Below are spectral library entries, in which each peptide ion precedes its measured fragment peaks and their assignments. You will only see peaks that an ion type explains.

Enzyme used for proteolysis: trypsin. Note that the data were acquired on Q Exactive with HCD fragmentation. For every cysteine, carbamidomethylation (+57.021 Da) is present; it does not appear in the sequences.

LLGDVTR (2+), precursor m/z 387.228
72.0812 37 immonium V
86.0967 1000 immonium L/I
171.1119 23 internal LG
175.1180 92 y1
199.1796 591 a2
227.1743 149 b2
259.1381 12 y2-NH3
330.6875 12 y6++
375.2347 97 y3
490.2606 19 y4
547.2806 598 y5
660.3630 127 y6
Conf.: almost certain

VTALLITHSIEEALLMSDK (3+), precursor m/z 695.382
147.1122 106 y1
157.1329 112 internal AL-CO
173.1277 673 a2
183.1119 520 b2-H2O
185.1275 152 internal AL
201.1224 527 b2
239.1124 105 internal TH
254.1486 642 b3-H2O
262.1382 106 y2
272.1589 243 b3
286.1743 197 internal TAL
298.2109 183 internal ALL
349.1699 350 y3
357.2480 161 a4
385.2426 158 b4
399.2587 161 internal TALL
480.2101 446 y4
593.2937 402 y5
686.8393 335 y12++
706.3757 259 y6
737.3598 368 y13++
777.4131 244 y7
793.9044 362 y14++
850.4448 564 y15++
906.4555 201 y8
906.9877 372 y16++
936.5489 122 b9
942.5079 1000 y17++
993.0308 472 y18++
1035.4966 381 y9
1148.5831 146 y10
1235.6124 383 y11
1372.6710 188 y12
1473.7170 205 y13
Conf.: almost certain

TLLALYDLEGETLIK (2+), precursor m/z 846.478
147.1122 148 y1
157.1329 101 internal LA-CO
185.1277 164 internal LA
187.1433 618 a2
215.1380 871 b2
260.1960 93 y2
298.2111 135 internal LLA
328.2217 523 b3
381.2477 266 b4-H2O
399.2585 480 b4
474.3273 141 y4
494.3333 108 b5-H2O
512.3439 114 b5
660.3923 252 y6
789.4348 235 y7
902.5146 250 y8
1017.5409 496 y9
1180.6045 1000 y10
1293.6885 432 y11
1364.7280 424 y12
1477.8069 180 y13
Conf.: almost certain

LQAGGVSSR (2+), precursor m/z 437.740
72.0812 37 immonium V
86.0967 951 immonium L/I
101.0708 32 immonium Q
175.1180 52 y1
214.1542 36 a2
225.1224 158 b2-NH3
242.1488 438 b2
313.1848 48 b3
332.1552 31 y3-NH3
349.1810 97 y3
372.1913 218 y8-H2O++
381.1954 43 y8++
429.2271 15 precursor-NH3++
448.2502 19 y4
505.2696 48 y5
562.2913 247 y6
633.3284 1000 y7
744.3610 95 y8-NH3
761.3789 49 y8
Conf.: almost certain